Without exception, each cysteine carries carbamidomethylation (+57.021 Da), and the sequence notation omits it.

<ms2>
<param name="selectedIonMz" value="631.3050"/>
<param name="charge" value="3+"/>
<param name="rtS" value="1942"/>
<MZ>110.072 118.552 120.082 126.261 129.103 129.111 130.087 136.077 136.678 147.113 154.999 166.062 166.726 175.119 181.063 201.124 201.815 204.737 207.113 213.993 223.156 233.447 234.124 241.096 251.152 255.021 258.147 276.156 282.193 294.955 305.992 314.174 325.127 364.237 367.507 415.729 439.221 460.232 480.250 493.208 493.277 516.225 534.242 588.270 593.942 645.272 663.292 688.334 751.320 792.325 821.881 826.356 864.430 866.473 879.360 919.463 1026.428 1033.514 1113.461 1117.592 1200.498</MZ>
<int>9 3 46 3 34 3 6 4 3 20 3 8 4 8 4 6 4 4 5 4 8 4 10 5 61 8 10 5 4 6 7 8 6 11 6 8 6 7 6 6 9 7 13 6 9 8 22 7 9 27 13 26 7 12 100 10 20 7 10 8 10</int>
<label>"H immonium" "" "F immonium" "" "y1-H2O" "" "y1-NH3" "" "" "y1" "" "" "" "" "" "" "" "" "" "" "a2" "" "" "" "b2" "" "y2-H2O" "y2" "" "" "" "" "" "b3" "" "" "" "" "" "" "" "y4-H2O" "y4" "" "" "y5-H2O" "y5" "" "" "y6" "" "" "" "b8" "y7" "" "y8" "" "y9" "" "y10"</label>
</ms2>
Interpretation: LHLKAESSFSEEEEEK
Chance of being right: 0.99
Lower-ranked matches: none found
Formula: C81H126N20O32 | Theoretical neutral mass: 1890.8847 Da | From protein: COMM domain-containing protein 10 (COMMD10, Q9Y6G5) | Organism: Homo sapiens | Measured neutral mass: 1890.893 Da | Order not fixed by the main ion series: L1-H2, K4-E6

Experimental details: Organism(s): Homo sapiens. Proteolytic enzyme: trypsin. The fragmentation method was HCD.